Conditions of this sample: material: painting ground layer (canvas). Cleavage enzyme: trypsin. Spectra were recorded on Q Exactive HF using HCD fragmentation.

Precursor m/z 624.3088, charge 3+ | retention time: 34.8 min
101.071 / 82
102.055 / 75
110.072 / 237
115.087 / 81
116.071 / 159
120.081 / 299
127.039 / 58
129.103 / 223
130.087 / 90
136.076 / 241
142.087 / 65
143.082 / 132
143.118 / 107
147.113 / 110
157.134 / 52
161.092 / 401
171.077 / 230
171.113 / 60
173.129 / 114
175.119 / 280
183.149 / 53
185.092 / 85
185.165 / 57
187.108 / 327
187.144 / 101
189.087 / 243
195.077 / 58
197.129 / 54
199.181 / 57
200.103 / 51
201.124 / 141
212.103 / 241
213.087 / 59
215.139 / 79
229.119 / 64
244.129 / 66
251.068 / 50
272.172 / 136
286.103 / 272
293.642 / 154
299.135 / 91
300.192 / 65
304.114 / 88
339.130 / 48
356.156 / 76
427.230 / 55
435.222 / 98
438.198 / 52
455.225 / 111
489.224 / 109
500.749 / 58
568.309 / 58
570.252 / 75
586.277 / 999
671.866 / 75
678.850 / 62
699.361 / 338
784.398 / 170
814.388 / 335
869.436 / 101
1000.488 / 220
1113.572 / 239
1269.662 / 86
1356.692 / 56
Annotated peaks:
161.092  a2
171.077  b2-H2O
175.119  y1
185.092  int. DP-CO
189.087  b2
201.124  int. DL-CO
212.103  int. PN
213.087  int. DP
229.119  int. DL
244.129  int. SGV
272.172  y2
286.103  b3-H2O
293.642  y5(2+)
299.135  int. PNS
300.192  int. LK(+58.01)
304.114  b3
356.156  int. PNSG
455.225  int. PNSGV
489.224  y4
500.749  y8(2+)
568.309  int. PNSGVL
586.277  y5
678.850  y12(2+)
699.361  y6
784.398  y14(2+)
814.388  y7
1000.488  y8
1113.572  y9
1269.662  y11
1356.692  y12
Best candidate: TSDPNSGVLK(+58.01)DLPGC(+57.02)PR (75%) / anything else (25%)
Neutral mass: 1869.905 Da